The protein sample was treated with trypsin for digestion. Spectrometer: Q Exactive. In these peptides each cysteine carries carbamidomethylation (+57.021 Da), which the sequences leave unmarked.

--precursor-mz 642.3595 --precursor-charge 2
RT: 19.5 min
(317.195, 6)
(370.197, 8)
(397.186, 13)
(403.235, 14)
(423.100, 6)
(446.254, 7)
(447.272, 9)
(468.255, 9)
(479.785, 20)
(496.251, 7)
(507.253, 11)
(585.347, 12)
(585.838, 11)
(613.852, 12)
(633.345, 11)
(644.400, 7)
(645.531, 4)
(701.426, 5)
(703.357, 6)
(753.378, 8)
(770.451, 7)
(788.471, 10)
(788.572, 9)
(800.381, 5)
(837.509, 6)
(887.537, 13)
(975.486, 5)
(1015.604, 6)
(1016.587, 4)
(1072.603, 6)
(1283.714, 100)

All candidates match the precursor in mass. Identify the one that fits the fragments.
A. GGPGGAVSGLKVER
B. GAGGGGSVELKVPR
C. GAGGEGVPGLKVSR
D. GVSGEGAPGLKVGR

A

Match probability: 99%
Fragment annotation: {"b6": 397.19, "y3": 403.24, "y9^2": 479.79, "b7": 496.25, "y12^2": 585.35, "y13^2": 613.85, "p-18^2": 633.35, "y5": 644.40, "y6": 701.43, "b10": 753.38, "y7-18": 770.45, "y7": 788.47, "y8": 887.54, "y10": 1015.60, "y11": 1072.60, "p": 1283.71}